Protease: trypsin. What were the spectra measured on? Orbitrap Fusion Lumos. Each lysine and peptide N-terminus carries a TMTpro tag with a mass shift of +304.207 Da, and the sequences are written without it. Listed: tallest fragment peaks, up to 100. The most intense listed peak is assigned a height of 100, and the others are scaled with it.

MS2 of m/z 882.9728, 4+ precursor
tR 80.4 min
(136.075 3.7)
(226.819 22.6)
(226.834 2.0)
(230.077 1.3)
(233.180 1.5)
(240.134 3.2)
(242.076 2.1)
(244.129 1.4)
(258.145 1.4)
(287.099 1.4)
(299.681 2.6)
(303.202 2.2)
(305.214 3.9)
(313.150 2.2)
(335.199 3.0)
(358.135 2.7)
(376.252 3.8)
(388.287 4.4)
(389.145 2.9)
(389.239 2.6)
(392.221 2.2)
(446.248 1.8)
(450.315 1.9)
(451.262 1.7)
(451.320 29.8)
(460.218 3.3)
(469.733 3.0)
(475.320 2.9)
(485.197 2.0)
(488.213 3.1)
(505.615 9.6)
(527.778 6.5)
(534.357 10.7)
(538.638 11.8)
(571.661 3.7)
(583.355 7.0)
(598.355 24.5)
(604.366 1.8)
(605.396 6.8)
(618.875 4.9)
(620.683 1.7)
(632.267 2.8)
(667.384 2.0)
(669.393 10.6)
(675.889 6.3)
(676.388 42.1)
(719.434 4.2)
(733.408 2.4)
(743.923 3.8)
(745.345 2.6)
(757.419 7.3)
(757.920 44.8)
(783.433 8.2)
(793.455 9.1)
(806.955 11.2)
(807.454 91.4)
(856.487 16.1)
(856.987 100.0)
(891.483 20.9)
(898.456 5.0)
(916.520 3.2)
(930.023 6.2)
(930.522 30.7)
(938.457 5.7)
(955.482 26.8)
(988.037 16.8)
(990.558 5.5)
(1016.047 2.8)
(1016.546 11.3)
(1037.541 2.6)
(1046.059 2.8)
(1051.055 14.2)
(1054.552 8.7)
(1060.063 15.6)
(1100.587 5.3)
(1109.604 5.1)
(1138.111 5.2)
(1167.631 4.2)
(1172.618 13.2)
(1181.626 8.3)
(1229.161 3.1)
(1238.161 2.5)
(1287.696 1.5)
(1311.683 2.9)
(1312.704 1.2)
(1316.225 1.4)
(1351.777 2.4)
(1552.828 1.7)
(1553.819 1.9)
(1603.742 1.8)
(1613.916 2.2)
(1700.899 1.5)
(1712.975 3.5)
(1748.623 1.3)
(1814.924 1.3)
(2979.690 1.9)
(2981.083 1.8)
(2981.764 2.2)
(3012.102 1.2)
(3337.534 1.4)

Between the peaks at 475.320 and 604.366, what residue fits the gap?
The match is glutamate (E): gap 129.046, residue mass 129.043.

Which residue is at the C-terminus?
Lysine, K.

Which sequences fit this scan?
AVEEKADYVVFN[Deamidated]GSVGSLVGDNAM[Oxidation]K
Posterior probability: 99%

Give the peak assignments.
136.08 -> immonium Y, 230.08 -> int DN, 240.13 -> int GSL-H2O, 244.13 -> int GSV, 258.15 -> int GSL, 287.10 -> int GDN, 299.68 -> y2++, 303.20 -> y3-CH4SO++, 305.21 -> tag ion, 335.20 -> y3++, 358.14 -> int GDNA, 376.25 -> b1, 392.22 -> y4++, 451.32 -> y1, 469.73 -> y6-NH3++, 475.32 -> b2, 527.78 -> y7++, 534.36 -> y2-CH4SO, 583.36 -> b5++, 598.36 -> y2, 604.37 -> b3, 605.40 -> y3-CH4SO, 618.88 -> b6++, 667.38 -> b7-H2O++, 669.39 -> y3, 676.39 -> b7++, 719.43 -> y4-CH4SO, 733.41 -> b4, 757.92 -> b8++, 783.43 -> y4, 807.45 -> b9++, 856.99 -> b10++, 891.48 -> y6-CH4SO, 898.46 -> y5, 930.52 -> b11++, 938.46 -> y6-NH3, 955.48 -> y6, 988.04 -> b12++, 990.56 -> y7-CH4SO, 1016.55 -> b13++, 1051.06 -> b14-H2O++, 1054.55 -> y7, 1060.06 -> b14++, 1100.59 -> b15-H2O++, 1109.60 -> b15++, 1138.11 -> b16++, 1167.63 -> y8, 1172.62 -> b17-H2O++, 1181.63 -> b17++, 1229.16 -> b18-H2O++, 1238.16 -> b18++, 1287.70 -> b19++, 1311.68 -> y10, 1351.78 -> b7, 1712.98 -> b10

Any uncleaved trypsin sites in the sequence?
The chain stayed uncut after K5, which makes 1.

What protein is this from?
Copper-containing nitrite reductase (Bd2608, Q6MK08), residues 208 to 232.

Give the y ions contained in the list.
y1, y2, y3, y4, y5, y6, y7, y8 and y10.